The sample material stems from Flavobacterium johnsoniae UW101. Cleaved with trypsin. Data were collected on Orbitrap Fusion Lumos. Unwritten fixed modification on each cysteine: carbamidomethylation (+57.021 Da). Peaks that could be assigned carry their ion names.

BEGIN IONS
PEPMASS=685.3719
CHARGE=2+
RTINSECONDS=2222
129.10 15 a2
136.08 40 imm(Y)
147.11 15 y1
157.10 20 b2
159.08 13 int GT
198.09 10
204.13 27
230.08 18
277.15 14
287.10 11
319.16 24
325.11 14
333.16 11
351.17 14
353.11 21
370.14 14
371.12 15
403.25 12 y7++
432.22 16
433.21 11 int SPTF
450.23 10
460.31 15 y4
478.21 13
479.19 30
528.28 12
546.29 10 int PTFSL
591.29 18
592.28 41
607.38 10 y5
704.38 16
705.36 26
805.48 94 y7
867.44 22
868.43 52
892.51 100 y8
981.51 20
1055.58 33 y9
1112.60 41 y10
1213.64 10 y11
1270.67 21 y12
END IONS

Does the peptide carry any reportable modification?
No, there is none to report.

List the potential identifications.
1. VGTGYSPTFSLIK (almost certain, 99%)

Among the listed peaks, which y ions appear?
y1, y4, y5, y7, y8, y9, y10, y11 and y12.